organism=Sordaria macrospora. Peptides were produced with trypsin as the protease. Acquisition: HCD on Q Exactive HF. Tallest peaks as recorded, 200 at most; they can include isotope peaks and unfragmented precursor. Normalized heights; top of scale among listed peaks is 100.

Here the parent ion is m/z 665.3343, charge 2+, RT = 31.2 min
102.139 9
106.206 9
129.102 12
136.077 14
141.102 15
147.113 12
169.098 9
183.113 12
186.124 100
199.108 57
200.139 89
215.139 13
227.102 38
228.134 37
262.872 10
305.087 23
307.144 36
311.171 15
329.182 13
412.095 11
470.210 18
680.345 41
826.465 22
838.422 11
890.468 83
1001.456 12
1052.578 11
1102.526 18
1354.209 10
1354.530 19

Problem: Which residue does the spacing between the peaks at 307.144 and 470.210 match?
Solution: The residue matching the gap of 163.066 is tyrosine (Y), residue mass 163.063.

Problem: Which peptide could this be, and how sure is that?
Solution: NLTYSAPIYC[Carbamidomethyl]K (prob. 99%)

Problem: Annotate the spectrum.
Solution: 129.102 y1-H2O, 136.077 Imm-Y, 141.102 int. AP-CO, 147.113 y1, 169.098 int. AP, 200.139 a2, 215.139 int. LT, 228.134 b2, 307.144 y2, 311.171 b3-H2O, 329.182 b3, 470.210 y3, 680.345 y5, 838.422 y7, 1102.526 y9